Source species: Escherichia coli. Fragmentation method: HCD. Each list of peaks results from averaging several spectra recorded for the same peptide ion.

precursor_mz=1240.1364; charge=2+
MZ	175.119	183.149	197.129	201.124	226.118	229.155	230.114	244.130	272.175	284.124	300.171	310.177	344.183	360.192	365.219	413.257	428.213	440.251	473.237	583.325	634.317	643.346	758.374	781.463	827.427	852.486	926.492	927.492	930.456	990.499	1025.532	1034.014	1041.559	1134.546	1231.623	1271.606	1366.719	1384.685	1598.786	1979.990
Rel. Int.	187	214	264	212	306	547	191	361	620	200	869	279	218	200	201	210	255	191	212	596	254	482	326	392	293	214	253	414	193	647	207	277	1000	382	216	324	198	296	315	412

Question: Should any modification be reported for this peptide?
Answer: The answer is yes: deamidation on N17.

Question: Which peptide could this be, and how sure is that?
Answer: IWLSPQGVVDLHGFATN(deam)GLYYK
P(correct): 0.99
Close rivals: -

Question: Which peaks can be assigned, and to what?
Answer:
201.12	internal LS
226.12	internal PQ
272.18	a2
300.17	b2
310.18	y2
413.26	b3
473.24	y3
643.35	y5
758.37	y6
930.46	y8
990.50	y18²⁺
1034.01	y19²⁺
1134.55	y10
1231.62	p-NH3²⁺
1271.61	y11
1384.69	y12
1598.79	y14
1979.99	y18